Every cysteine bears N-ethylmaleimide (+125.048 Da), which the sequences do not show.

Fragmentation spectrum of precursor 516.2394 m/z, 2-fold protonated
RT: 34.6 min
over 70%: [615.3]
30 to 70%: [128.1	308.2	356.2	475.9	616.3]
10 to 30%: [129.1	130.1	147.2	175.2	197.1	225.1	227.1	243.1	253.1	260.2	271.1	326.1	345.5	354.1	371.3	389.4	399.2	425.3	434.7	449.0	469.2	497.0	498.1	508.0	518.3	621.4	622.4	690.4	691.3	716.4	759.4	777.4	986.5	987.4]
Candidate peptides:
- CSTPEEIK, confident, 99%
Molecular formula: C43H70N10O17S
Precursor mass error: +0.1 ppm
Cleavages seen: 6 of 7
Measured neutral mass: 1030.464 Da
Order not shown by the fragments: C1-S2
Ions assigned: 147.2 -> y1 | 260.2 -> y2 | 389.4 -> y3 | 518.3 -> y4 | 615.3 -> y5 | 308.2 -> y5 2+ | 716.4 -> y6 | 243.1 -> y2-NH3 | 371.3 -> y3-H2O | 399.2 -> b3-H2O | 616.3 -> y5 iso1

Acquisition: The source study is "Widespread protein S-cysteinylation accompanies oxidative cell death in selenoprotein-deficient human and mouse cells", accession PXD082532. Species in the dataset: Homo sapiens and Mus musculus. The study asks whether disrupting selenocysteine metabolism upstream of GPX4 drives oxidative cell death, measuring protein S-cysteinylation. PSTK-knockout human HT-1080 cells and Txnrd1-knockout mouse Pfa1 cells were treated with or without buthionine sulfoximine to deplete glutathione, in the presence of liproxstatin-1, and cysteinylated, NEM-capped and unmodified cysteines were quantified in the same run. In situ TCA precipitation, lysis with NEM thiol blocking, acetone re-precipitation, in-gel trypsin digestion; C18 nanoLC 130-min gradient, Orbitrap Fusion Lumos with FAIMS (-40/-55/-70 V), DDA with HCD and ion-trap MS2. The sample: extract: in-gel tryptic digest. The peptides result from digestion with trypsin. Spectra were acquired by HCD fragmentation; the instrument was Orbitrap Fusion Lumos. Fragment m/z values are accurate only to about 0.5.